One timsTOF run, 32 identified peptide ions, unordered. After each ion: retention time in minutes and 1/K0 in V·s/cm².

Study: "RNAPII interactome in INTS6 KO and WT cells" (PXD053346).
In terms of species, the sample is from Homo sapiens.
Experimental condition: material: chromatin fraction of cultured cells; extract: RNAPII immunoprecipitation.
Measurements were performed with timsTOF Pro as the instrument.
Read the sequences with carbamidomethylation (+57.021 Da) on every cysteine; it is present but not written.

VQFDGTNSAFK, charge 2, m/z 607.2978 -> 1/K0 0.880, RT 19.2 min
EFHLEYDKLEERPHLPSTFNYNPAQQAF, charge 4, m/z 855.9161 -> 1/K0 0.958, RT 32.2 min
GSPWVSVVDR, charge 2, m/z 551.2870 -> 1/K0 0.854, RT 25.3 min
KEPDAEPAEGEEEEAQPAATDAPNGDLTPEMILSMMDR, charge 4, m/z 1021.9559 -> 1/K0 0.934, RT 42.0 min
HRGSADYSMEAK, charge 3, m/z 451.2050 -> 1/K0 0.760, RT 6.6 min
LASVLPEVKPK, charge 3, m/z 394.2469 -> 1/K0 0.747, RT 19.3 min
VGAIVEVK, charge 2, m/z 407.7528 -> 1/K0 0.751, RT 16.2 min
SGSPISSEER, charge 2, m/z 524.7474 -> 1/K0 0.807, RT 9.1 min
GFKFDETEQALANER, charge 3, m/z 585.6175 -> 1/K0 0.859, RT 23.5 min
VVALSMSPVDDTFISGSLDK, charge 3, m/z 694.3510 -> 1/K0 0.920, RT 37.8 min
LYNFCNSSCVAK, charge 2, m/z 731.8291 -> 1/K0 0.981, RT 19.5 min
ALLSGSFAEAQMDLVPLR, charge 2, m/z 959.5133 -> 1/K0 1.130, RT 41.1 min
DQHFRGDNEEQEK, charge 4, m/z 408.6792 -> 1/K0 0.711, RT 5.8 min
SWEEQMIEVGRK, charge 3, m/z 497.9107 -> 1/K0 0.774, RT 24.2 min
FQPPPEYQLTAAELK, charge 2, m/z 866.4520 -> 1/K0 1.077, RT 30.1 min
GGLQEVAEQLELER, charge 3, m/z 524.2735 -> 1/K0 0.795, RT 33.5 min
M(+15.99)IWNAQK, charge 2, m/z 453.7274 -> 1/K0 0.761, RT 13.4 min
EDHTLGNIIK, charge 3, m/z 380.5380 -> 1/K0 0.739, RT 18.0 min
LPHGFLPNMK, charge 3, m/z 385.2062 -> 1/K0 0.694, RT 23.5 min
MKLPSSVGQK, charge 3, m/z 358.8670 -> 1/K0 0.707, RT 13.2 min
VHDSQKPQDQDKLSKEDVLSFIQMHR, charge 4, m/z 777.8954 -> 1/K0 0.973, RT 25.5 min
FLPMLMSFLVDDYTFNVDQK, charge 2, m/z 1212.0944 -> 1/K0 1.277, RT 43.0 min
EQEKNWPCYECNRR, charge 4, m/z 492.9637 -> 1/K0 0.768, RT 12.2 min
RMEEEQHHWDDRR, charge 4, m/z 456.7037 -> 1/K0 0.717, RT 6.9 min
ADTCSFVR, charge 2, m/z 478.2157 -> 1/K0 0.796, RT 13.3 min
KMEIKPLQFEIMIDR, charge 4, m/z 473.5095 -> 1/K0 0.782, RT 32.2 min
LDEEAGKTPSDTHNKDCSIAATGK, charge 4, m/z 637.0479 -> 1/K0 0.855, RT 9.2 min
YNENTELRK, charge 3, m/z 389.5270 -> 1/K0 0.687, RT 7.6 min
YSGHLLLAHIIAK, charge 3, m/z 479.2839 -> 1/K0 0.783, RT 24.1 min
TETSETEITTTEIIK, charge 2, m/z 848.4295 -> 1/K0 1.040, RT 23.4 min
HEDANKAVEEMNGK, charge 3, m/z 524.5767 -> 1/K0 0.802, RT 9.1 min
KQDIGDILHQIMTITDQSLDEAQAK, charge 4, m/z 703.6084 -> 1/K0 0.835, RT 42.8 min